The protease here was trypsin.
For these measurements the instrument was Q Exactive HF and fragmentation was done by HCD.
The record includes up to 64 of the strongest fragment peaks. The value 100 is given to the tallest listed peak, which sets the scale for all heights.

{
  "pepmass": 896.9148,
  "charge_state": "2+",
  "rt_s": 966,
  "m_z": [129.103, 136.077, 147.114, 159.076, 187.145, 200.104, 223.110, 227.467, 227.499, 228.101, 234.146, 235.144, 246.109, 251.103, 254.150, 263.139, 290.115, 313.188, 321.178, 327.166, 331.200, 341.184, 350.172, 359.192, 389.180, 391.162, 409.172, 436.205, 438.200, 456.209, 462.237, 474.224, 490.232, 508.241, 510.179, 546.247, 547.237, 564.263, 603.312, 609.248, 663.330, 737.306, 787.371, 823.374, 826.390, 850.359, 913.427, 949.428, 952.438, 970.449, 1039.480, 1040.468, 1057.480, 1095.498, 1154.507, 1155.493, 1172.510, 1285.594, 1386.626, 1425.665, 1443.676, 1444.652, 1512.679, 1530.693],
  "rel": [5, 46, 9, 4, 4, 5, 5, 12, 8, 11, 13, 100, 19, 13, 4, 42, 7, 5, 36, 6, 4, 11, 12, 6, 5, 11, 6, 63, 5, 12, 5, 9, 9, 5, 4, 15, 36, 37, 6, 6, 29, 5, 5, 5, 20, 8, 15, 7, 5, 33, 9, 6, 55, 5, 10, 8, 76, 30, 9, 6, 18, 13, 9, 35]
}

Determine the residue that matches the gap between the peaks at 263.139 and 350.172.
The residue matching the gap of 87.033 is serine (S), residue mass 87.032.

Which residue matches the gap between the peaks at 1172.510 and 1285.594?
Observed difference: 113.084. Matching residue: leucine or isoleucine (L/I). Residue mass: 113.084.

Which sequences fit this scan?
VYSGTLDSGSYVQN[Deamidated]SSK
P(correct): 99%

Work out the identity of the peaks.
147.11 y1 | 234.15 y2 | 321.18 y3 | 436.21 y4 | 564.26 y5 | 663.33 y6 | 826.39 y7 | 913.43 y8 | 970.45 y9 | 1057.48 y10 | 1172.51 y11 | 1285.59 y12 | 1530.69 y15 | 263.14 b2 | 350.17 b3 | 508.24 b5 | 129.10 y1-H2O | 546.25 y5-H2O | 547.24 y5-NH3 | 952.44 y9-H2O | 1039.48 y10-H2O | 1154.51 y11-H2O | 1512.68 y15-H2O | 389.18 b4-H2O | 490.23 b5-H2O | 603.31 b6-H2O | 949.43 b10-H2O | 235.14 a2 | 159.08 internal GT | 223.11 internal YS-CO | 228.10 internal SGT-H2O | 246.11 internal SGT | 251.10 internal YS | 359.19 internal SGTL | 409.17 internal YSGT | 136.08 immonium Y

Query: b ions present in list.
b2, b3 and b5.